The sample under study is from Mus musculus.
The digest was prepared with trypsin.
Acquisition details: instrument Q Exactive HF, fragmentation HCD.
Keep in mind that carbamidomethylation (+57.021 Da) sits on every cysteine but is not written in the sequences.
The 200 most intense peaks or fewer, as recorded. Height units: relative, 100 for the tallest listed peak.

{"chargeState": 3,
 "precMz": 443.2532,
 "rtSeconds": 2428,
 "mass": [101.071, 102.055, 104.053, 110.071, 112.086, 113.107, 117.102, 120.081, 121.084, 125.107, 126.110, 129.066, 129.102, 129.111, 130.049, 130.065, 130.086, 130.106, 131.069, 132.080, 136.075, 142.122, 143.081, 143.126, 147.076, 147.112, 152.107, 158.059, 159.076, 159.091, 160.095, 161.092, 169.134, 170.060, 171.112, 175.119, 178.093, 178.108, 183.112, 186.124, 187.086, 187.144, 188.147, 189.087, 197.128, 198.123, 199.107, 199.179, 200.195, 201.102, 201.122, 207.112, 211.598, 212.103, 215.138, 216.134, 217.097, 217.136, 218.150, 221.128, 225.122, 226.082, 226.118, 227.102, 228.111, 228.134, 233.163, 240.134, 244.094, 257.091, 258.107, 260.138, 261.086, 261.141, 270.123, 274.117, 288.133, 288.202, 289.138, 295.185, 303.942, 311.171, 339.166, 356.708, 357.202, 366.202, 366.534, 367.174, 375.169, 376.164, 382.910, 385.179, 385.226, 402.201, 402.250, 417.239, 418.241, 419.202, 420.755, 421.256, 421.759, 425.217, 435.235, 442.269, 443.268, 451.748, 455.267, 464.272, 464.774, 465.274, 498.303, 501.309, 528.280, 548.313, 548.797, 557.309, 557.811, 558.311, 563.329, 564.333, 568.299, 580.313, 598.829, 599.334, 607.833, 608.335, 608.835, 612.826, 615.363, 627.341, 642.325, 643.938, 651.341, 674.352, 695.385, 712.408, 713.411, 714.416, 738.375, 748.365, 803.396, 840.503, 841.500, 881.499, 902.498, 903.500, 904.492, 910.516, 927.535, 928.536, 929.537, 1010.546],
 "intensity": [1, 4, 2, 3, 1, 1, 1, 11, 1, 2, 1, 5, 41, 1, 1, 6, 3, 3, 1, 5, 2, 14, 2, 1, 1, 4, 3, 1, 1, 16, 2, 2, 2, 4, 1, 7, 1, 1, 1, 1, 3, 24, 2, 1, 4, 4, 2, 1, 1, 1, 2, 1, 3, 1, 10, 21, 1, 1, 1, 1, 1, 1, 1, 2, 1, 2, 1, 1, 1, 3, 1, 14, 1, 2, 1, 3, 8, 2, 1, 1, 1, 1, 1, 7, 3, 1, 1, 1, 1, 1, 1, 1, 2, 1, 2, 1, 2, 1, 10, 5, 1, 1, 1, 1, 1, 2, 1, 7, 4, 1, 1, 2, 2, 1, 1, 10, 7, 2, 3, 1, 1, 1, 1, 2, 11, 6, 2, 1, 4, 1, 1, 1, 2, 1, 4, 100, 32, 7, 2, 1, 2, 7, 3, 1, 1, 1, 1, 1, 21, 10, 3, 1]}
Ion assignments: {"712.408": "y6", "713.411": "y6 isotope", "187.144": "a2", "927.535": "y8", "216.134": "internal SK", "159.091": "imm W", "260.138": "internal TW-CO", "607.833": "y10++", "215.138": "b2", "557.309": "y9++", "420.755": "y7++", "928.536": "y8 isotope", "288.133": "internal TW", "557.811": "y9++ isotope", "840.503": "y7", "175.119": "y1", "714.416": "y6 2nd isotope", "356.708": "y6++", "464.272": "y8++", "608.335": "y10++ isotope", "421.256": "y7++ isotope", "198.123": "internal SK-H2O", "197.128": "b2-H2O", "464.774": "y8++ isotope", "695.385": "b6-H2O", "929.537": "y8 2nd isotope", "274.117": "internal WS", "841.500": "y7 isotope", "357.202": "b6++", "288.202": "y2", "501.309": "y4", "160.095": "imm W isotope", "228.134": "internal NL", "558.311": "y9++ 2nd isotope", "188.147": "a2 isotope", "608.835": "y10++ 2nd isotope", "261.141": "internal TW-CO isotope", "212.103": "internal PN", "289.138": "internal TW isotope", "311.171": "internal PNV", "217.136": "internal SK isotope", "910.516": "y8-NH3", "270.123": "internal TW-H2O", "375.169": "internal TWS", "421.759": "y7++ 2nd isotope", "455.267": "y8-H2O++", "465.274": "y8++ 2nd isotope", "598.829": "y10-H2O++", "425.217": "internal PNVN", "548.797": "y9-NH3++", "112.086": "imm R-NH3"}
Shortlist:
  ITWSKPNVNLR [0.99]
Error: -2.3 ppm
Intensity explained: 64%
Bonds covered: 9 of 10
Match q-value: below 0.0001
Organism: Mus musculus
Order not shown by the fragments: V8-N9